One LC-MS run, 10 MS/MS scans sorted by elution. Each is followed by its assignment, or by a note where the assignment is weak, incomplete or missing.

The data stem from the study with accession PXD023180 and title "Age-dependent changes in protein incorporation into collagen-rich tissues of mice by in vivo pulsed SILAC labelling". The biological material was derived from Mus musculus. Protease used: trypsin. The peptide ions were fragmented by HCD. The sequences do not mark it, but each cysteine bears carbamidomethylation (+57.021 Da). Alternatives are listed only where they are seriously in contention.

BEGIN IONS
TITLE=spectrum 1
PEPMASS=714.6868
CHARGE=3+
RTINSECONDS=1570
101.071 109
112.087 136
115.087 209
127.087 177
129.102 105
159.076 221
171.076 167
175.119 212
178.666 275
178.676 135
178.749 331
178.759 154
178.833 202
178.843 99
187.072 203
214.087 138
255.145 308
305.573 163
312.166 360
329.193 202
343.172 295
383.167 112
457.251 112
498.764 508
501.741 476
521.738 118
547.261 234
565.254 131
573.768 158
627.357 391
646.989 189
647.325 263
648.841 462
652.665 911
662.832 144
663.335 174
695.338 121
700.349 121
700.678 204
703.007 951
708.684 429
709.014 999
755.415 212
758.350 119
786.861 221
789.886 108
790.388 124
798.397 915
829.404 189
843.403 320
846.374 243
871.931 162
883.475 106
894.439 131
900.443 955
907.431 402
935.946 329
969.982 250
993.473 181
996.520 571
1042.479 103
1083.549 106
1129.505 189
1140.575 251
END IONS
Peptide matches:
  GERGFP(+15.99)GERGSP(+15.99)GAQGLQGPR (prob. 70%)
Ion assignments: immonium Q (101.07) | immonium R-NH3 (112.09) | a2 (159.08) | int. P(+15.99)G (171.08) | y1 (175.12) | b2 (187.07) | y2-NH3 (255.15) | y3-NH3 (312.17) | y3 (329.19) | b3 (343.17) | b4-NH3 (383.17) | y4 (457.25) | y10++ (498.76) | b9++ (501.74) | b10-NH3++ (521.74) | b5 (547.26) | b11-NH3++ (565.25) | b11++ (573.77) | y6 (627.36) | y13++ (648.84) | y19+++ (652.67) | p-H2O+++ (708.68) | p-NH3+++ (709.01) | y7 (755.42) | b15++ (758.35) | b16++ (786.86) | y16-NH3++ (789.89) | y16-NH3++ isotope (790.39) | y16++ (798.40) | b17++ (843.40) | b8 (846.37) | y17++ (871.93) | y9 (883.48) | y18++ (900.44) | b18++ (907.43) | b19++ (935.95) | y19-NH3++ (969.98) | y10 (996.52) | b10-NH3 (1042.48) | y11 (1083.55) | b11-NH3 (1129.51) | y12 (1140.58)

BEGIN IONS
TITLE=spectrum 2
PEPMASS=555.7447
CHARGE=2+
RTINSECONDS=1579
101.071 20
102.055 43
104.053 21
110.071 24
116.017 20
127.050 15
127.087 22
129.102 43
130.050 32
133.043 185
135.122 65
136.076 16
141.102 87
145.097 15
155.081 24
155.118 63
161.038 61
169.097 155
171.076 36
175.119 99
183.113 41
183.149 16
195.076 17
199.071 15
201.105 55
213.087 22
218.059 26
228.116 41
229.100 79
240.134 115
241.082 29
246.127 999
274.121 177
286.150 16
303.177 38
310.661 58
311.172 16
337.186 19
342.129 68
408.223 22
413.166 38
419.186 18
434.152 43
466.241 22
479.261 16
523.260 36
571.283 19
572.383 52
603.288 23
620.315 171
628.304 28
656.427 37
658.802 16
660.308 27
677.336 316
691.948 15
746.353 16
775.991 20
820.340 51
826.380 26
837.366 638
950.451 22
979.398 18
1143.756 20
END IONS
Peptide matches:
  CICGPGYQR (prob. 99%)
Mods: only the fixed ones | Matched intensity: 66% | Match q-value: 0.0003 | Species: Mus musculus | Specificity: one end was not made by the enzyme
Ion assignments: immonium Q (101.07) | int. GP-CO (127.09) | a1 (133.04) | immonium Y (136.08) | int. GP (155.08) | y1 (175.12) | int. CG (218.06) | a2 (246.13) | b2 (274.12) | y2-NH3 (286.15) | y2 (303.18) | y5++ (310.66) | y7++ (419.19) | b3 (434.15) | y3 (466.24) | y4 (523.26) | y5-NH3 (603.29) | y5 (620.32) | y6-NH3 (660.31) | y6 (677.34) | y7-NH3 (820.34) | y7 (837.37) | y8 (950.45)

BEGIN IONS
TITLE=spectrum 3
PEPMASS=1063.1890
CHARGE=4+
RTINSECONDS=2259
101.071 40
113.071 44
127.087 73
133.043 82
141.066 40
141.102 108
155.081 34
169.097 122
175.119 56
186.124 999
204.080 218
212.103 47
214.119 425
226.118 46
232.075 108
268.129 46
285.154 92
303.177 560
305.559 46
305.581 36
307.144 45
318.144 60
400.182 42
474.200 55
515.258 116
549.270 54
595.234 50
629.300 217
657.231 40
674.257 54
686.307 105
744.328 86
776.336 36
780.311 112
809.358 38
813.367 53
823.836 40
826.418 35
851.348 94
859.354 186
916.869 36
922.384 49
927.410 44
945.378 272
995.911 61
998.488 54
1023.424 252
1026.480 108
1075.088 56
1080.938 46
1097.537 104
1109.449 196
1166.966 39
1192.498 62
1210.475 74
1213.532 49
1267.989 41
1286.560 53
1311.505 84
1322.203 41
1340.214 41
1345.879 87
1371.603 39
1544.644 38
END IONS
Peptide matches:
  NVADNCPRVPNFDQSDSDGDGVGDACDNCPQKDNPDQR with an M+1 precursor (prob. 95%)
Mods: only the fixed ones | Matched intensity: 80% | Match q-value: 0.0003
Ion assignments: immonium Q (101.07) | immonium C(cam) (133.04) | y1 (175.12) | a2 (186.12) | int. AC-CO (204.08) | int. PN (212.10) | b2 (214.12) | int. PQ (226.12) | int. AC (232.08) | b3-NH3 (268.13) | b3 (285.15) | y2 (303.18) | b4 (400.18) | int. PNFD (474.20) | y4 (515.26) | y9++ (549.27) | y5 (629.30) | b6-NH3 (657.23) | b6 (674.26) | y11++ (686.31) | y6 (744.33) | y13++ (823.84) | y14++ (859.35) | y15++ (916.87) | b8 (927.41) | y16++ (945.38) | a9 (998.49) | y18++ (1023.42) | b9 (1026.48) | y29+++ (1075.09) | y19++ (1080.94) | y9 (1097.54) | y20++ (1109.45) | y21++ (1166.97) | y32+++ (1192.50) | y22++ (1210.48) | y23++ (1267.99) | y24++ (1311.51) | y35+++ (1322.20) | y36+++ (1345.88) | y11 (1371.60)

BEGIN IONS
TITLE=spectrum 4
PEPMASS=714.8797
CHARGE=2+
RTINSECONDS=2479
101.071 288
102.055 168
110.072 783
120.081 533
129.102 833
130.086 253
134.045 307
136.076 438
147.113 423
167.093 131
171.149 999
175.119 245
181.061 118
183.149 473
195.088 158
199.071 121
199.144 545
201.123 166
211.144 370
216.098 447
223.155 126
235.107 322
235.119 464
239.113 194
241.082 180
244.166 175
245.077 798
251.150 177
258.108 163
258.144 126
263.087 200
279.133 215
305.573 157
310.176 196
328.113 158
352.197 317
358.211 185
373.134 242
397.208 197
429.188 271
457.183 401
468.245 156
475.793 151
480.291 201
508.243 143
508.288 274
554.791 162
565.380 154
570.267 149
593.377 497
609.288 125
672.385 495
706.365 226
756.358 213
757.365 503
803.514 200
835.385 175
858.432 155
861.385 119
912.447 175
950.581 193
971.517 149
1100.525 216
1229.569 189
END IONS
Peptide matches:
  LKTHLPIFSQED with an M+1 precursor (prob. 99%)
Mods: none | Matched intensity: 30% | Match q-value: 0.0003 | Species: Mus musculus
Ion assignments: immonium Q (101.07) | immonium E (102.06) | immonium H (110.07) | immonium F (120.08) | y1 (134.05) | y2-H2O (245.08) | y2 (263.09) | int. THL (352.20) | int. PIF (358.21) | y3-H2O (373.13) | b8++ (475.79) | b4 (480.29) | a5 (565.38) | b5 (593.38) | b7 (803.51) | y7 (835.39) | b8 (950.58)

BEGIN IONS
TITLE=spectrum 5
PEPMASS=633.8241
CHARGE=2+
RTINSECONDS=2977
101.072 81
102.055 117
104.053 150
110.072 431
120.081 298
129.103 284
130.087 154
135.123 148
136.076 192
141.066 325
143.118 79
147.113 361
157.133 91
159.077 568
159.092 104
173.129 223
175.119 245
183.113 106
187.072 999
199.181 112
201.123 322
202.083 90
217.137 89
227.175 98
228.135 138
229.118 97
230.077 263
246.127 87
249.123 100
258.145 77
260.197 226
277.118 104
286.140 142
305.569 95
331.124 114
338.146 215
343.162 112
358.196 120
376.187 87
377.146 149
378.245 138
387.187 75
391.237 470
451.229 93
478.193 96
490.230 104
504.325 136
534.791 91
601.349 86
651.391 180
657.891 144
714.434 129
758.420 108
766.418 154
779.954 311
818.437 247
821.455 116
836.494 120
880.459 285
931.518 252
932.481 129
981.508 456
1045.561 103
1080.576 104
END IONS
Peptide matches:
  GEVTNDFIMLK (prob. 99%)
Mods: none | Matched intensity: 58% | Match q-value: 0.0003 | Specificity: one end was not made by the enzyme
Ion assignments: immonium E (102.06) | immonium M (104.05) | immonium F (120.08) | y1-H2O (129.10) | y1-NH3 (130.09) | y1 (147.11) | a2 (159.08) | int. VT-CO (173.13) | int. VT-H2O (183.11) | b2 (187.07) | int. VT (201.12) | int. ND-CO (202.08) | int. EV (229.12) | int. ND (230.08) | a3 (258.15) | y2 (260.20) | b3 (286.14) | int. TND (331.12) | int. DFI (376.19) | int. NDF (377.15) | b4 (387.19) | y3 (391.24) | int. TNDF (478.19) | int. NDFI (490.23) | y4 (504.33) | y5 (651.39) | y6 (766.42) | y7 (880.46) | y8 (981.51) | y9 (1080.58)

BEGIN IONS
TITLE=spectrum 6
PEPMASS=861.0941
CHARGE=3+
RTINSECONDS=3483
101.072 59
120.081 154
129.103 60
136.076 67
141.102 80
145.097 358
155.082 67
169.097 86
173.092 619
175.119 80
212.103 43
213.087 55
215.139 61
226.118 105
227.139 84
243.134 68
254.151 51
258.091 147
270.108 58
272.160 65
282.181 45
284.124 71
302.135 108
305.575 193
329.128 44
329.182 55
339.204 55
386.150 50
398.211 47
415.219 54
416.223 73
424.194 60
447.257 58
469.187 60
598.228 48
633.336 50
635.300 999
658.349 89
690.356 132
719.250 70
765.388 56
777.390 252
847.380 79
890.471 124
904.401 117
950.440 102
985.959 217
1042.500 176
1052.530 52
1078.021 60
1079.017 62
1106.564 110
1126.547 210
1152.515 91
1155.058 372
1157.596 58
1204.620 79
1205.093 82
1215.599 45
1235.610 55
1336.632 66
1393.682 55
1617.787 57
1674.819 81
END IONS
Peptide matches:
  TAVGPALAAYRLEDTFGPDPTMMR with an M+1 precursor (prob. 99%)
Mods: none | Matched intensity: 62% | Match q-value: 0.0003 | Species: Mus musculus
Ion assignments: immonium F (120.08) | immonium Y (136.08) | int. PA-CO (141.10) | a2 (145.10) | b2-H2O (155.08) | int. PA (169.10) | b2 (173.09) | y1 (175.12) | int. PD (213.09) | int. LE-CO (215.14) | int. GPA (226.12) | int. LE (243.13) | b3-H2O (254.15) | int. GPD (270.11) | b3 (272.16) | int. PAL (282.18) | b4 (329.18) | int. GPAL (339.20) | y7++ (424.19) | y5 (635.30) | y7 (847.38) | y8 (904.40) | y16++ (950.44) | y17++ (985.96) | y18++ (1042.50) | y19++ (1078.02) | y20++ (1126.55) | y10 (1152.52) | y21++ (1155.06)

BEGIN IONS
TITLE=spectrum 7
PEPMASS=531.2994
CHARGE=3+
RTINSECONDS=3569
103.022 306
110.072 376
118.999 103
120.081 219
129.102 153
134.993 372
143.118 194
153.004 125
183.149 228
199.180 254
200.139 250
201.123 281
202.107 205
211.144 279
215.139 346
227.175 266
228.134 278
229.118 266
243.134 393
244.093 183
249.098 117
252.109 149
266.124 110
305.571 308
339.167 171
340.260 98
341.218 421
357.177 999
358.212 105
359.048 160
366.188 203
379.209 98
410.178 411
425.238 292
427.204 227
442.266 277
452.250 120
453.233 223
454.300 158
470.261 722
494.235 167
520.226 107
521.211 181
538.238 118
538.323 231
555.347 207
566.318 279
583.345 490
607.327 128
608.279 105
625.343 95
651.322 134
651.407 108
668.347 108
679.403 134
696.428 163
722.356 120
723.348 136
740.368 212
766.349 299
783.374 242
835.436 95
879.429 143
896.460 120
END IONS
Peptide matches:
  LENLLLLDLQHNR(+0.98) (prob. 90%)
Mods: citrullination on R13 | Matched intensity: 66% | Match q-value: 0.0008 | Species: Mus musculus
Ion assignments: immonium H (110.07) | int. LL-CO (199.18) | int. NL-CO (200.14) | int. LD-CO (201.12) | a2 (215.14) | int. LL (227.18) | int. NL (228.13) | int. LD (229.12) | b2 (243.13) | int. EN (244.09) | int. HN (252.11) | int. QH (266.12) | b3-H2O (339.17) | int. LLL (340.26) | int. NLL (341.22) | b3 (357.18) | int. LQH (379.21) | y3-NH3 (410.18) | y3 (427.20) | a4 (442.27) | b4-H2O (452.25) | b4-NH3 (453.23) | int. NLLL (454.30) | b4 (470.26) | int. DLQH (494.24) | y4-NH3 (538.24) | a5 (555.35) | b5-NH3 (566.32) | b5 (583.35) | y5-NH3 (651.32) | y5 (668.35) | b6-NH3 (679.40) | b6 (696.43) | y6-NH3 (766.35) | y6 (783.37) | y7-NH3 (879.43) | y7 (896.46)

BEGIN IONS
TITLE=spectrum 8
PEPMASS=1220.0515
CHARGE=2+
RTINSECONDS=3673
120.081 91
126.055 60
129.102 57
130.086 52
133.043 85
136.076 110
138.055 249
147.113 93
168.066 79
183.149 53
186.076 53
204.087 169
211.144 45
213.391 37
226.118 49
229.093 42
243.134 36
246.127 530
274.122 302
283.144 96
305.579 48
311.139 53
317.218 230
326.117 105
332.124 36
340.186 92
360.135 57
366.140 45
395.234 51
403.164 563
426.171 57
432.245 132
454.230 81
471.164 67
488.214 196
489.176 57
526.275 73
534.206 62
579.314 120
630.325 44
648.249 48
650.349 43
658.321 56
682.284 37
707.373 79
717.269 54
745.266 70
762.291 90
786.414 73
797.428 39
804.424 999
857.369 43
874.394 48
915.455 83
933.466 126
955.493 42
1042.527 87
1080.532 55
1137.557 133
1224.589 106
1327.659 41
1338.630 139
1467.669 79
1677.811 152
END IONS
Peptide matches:
  CIEMGGNPLENSGFEPGAFDGLK (prob. 99%)
Mods: only the fixed ones | Matched intensity: 73% | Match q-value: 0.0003 | Species: Mus musculus | Specificity: one end was not made by the enzyme
Ion assignments: immonium F (120.08) | y1-H2O (129.10) | y1-NH3 (130.09) | a1 (133.04) | y1 (147.11) | int. PL-CO (183.15) | int. PL (211.14) | int. PGA (226.12) | int. GGN (229.09) | int. IE (243.13) | a2 (246.13) | b2 (274.12) | y3 (317.22) | int. PLE (340.19) | int. MGGN (360.14) | b3 (403.16) | y4 (432.25) | int. NPLE (454.23) | int. PGAFD (488.21) | b4 (534.21) | y5 (579.31) | b6 (648.25) | y6 (650.35) | y7 (707.37) | b7-NH3 (745.27) | b7 (762.29) | y8-H2O (786.41) | y8 (804.42) | y9-H2O (915.46) | y9 (933.47) | y10 (1080.53) | y11 (1137.56) | y12 (1224.59) | y13 (1338.63) | y14 (1467.67) | y16 (1677.81)

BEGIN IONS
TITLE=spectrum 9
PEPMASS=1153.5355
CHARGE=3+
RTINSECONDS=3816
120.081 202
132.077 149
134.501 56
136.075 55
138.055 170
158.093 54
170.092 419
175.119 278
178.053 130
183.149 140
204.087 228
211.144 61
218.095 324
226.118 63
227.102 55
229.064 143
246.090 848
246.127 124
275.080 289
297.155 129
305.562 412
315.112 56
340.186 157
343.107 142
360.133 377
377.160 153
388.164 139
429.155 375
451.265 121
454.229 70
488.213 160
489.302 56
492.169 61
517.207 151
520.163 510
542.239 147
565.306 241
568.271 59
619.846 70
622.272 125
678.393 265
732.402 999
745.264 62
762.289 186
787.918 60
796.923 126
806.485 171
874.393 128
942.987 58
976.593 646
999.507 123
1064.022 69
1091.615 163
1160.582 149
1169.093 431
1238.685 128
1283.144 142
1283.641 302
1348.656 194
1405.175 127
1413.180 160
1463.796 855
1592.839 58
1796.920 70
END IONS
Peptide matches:
  NMNCIEMGGNPLENSGFEPGAFDGLKLNYLR with an M+1 precursor (prob. 90%)
Mods: only the fixed ones | Matched intensity: 76% | Species: Mus musculus
Ion assignments: immonium F (120.08) | immonium Y (136.08) | y1-NH3 (158.09) | y1 (175.12) | int. PL-CO (183.15) | int. PL (211.14) | a2 (218.10) | int. PGA (226.12) | int. EP (227.10) | b2-NH3 (229.06) | b2 (246.09) | int. NC (275.08) | int. PLE (340.19) | b3-NH3 (343.11) | b3 (360.13) | int. NCI (388.16) | y3 (451.27) | int. NPLE (454.23) | int. PGAFD (488.21) | a4 (492.17) | int. NCIE (517.21) | b4 (520.16) | y4 (565.31) | y10++ (619.85) | y5 (678.39) | y13++ (732.40) | b6-NH3 (745.26) | b6 (762.29) | y14-H2O++ (787.92) | y14++ (796.92) | y6 (806.49) | y8 (976.59) | y18++ (999.51) | y19++ (1064.02) | y9 (1091.62) | y21-NH3++ (1160.58) | y21++ (1169.09) | y10 (1238.69) | y24++ (1283.14) | y24++ isotope (1283.64) | y25++ (1348.66) | y26++ (1413.18) | y13 (1463.80) | y14 (1592.84) | y16 (1796.92)

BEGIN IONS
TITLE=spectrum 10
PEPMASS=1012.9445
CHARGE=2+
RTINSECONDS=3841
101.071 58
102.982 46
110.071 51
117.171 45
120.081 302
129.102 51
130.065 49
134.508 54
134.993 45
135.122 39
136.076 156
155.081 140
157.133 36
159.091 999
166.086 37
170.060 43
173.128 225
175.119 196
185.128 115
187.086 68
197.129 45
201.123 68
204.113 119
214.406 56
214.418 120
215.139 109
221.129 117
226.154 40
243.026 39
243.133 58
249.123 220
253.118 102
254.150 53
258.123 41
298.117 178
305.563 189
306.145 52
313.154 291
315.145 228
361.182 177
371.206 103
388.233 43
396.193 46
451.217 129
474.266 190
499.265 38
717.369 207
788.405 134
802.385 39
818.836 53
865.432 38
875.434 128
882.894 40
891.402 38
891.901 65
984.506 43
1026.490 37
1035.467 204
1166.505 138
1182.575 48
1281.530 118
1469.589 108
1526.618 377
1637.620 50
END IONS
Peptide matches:
  LAWQGGMDMCSAGWLADR (prob. 99%)
Mods: only the fixed ones | Matched intensity: 49% | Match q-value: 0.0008 | Species: Mus musculus | Specificity: one end was not made by the enzyme
Ion assignments: immonium Q (101.07) | a2 (157.13) | immonium W (159.09) | y1 (175.12) | b2 (185.13) | int. AW (258.12) | int. WQ (315.15) | y3 (361.18) | b3 (371.21) | y4 (474.27) | b4 (499.27) | y6 (717.37) | y7 (788.41) | y15-H2O++ (818.84) | y8 (875.43) | y9 (1035.47) | y10 (1166.51) | y11 (1281.53) | y13 (1469.59) | y14 (1526.62)